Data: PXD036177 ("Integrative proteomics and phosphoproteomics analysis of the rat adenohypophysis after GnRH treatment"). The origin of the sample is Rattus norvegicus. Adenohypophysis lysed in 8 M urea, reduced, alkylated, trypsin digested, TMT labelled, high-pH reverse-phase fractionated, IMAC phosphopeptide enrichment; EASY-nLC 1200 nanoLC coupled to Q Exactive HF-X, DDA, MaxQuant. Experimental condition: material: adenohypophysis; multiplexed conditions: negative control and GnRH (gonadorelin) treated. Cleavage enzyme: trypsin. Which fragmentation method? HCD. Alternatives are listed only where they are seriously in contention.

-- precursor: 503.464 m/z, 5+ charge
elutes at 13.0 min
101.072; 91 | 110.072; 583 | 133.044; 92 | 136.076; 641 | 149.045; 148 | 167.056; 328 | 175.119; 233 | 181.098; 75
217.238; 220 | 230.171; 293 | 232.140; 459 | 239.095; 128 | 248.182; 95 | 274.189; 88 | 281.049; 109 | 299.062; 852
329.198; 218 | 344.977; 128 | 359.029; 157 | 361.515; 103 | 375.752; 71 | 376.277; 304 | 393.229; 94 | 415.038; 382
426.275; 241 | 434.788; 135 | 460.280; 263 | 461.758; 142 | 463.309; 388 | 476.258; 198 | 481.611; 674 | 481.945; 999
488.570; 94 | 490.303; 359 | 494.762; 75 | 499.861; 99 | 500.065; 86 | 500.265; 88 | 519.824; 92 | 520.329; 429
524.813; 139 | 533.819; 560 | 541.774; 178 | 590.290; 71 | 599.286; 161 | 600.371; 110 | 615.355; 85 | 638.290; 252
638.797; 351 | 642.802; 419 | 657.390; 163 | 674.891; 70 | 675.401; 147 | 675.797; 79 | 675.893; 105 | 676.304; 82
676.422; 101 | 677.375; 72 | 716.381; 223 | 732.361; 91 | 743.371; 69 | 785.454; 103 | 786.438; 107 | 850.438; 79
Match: (tmt)-K(tmt)YTQSYSN(deam)C(cam)HGQHSK(tmt)
Reliability: probable, 95%
Modifications: a TMT 6/10/11-plex tag on the N-terminus, a TMT 6/10/11-plex tag on K1, deamidation on N8, carbamidomethylation on C9 and a TMT 6/10/11-plex tag on K15; Theoretical neutral mass: 2512.2737 Da; Share of listed intensity explained: 40%; Bonds covered: 12 of 14; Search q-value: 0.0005; Measured neutral mass: 2512.284 Da
Assigned peaks:
- 101.07: Imm-Q
- 110.07: Imm-H
- 133.04: Imm-C(cam)
- 136.08: Imm-Y
- 230.17: cleaved tag
- 361.52: y7(3+)
- 375.75: b2(2+)
- 376.28: y1
- 393.23: y5(2+)
- 426.28: b3(2+)
- 461.76: y6(2+)
- 463.31: y2
- 490.30: b4(2+)
- 499.86: p-H2O(5+)
- 500.07: p-H2O(5+) isotope
- 500.27: p-H2O(5+) 2nd isotope
- 524.81: b5-H2O(2+)
- 533.82: b5(2+)
- 541.77: y7(2+)
- 599.29: y8(2+)
- 600.37: y3
- 615.36: b6(2+)
- 642.80: y9(2+)
- 716.38: b8(2+)
- 785.45: y5